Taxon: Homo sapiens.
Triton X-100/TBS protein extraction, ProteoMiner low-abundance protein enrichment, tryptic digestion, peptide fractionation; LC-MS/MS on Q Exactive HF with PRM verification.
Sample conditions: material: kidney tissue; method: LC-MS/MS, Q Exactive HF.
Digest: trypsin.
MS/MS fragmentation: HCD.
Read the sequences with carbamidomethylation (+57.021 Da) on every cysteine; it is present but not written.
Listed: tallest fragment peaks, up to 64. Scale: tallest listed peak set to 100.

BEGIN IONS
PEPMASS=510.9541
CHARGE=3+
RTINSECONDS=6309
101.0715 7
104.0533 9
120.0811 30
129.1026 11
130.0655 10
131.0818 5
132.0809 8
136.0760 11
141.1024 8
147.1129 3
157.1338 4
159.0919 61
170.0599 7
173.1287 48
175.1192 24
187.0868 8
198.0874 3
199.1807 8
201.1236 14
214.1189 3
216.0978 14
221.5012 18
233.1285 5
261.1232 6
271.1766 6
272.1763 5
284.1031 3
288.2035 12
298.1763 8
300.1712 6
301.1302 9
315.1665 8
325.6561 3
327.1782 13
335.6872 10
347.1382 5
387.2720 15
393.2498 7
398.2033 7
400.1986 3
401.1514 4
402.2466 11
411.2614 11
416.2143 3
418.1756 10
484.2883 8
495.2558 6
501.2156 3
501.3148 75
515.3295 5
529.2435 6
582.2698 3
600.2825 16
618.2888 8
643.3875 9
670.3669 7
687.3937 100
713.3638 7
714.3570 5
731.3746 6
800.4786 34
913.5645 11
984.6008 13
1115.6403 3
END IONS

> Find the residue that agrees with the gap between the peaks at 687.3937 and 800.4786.
A gap of 113.0849 fits leucine or isoleucine (L/I), residue mass 113.0841.

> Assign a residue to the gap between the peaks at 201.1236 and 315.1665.
Measured gap 114.0429 versus residue mass 114.0429: a match to asparagine (N).

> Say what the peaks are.
175.1192 (y1) | 288.2035 (y2) | 387.2720 (y3) | 501.3148 (y4) | 687.3937 (y5) | 800.4786 (y6) | 913.5645 (y7) | 984.6008 (y8) | 1115.6403 (y9) | 201.1236 (b2) | 315.1665 (b3) | 416.2143 (b4) | 618.2888 (b6) | 731.3746 (b7) | 271.1766 (y2-NH3) | 484.2883 (y4-NH3) | 670.3669 (y5-NH3) | 335.6872 (y5-NH3 2+) | 398.2033 (b4-H2O) | 529.2435 (b5-H2O) | 600.2825 (b6-H2O) | 713.3638 (b7-H2O) | 173.1287 (a2) | 198.0874 (int NT-H2O) | 214.1189 (int VN) | 216.0978 (int NT) | 272.1763 (int LW-CO) | 300.1712 (int LW) | 301.1302 (int WN) | 347.1382 (int NTM) | 400.1986 (int WNV) | 418.1756 (int NTMA) | 104.0533 (Imm-M) | 159.0919 (Imm-W)

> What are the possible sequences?
TVNTMALLWNVLR, probability 0.99

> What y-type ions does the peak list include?
y1, y2, y3, y4, y5, y6, y7, y8 and y9.

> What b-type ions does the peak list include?
b2, b3, b4, b6 and b7.

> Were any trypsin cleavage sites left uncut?
No, none.

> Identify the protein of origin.
Protein DOP1B (DOP1B, Q9Y3R5), residues 1627 to 1639.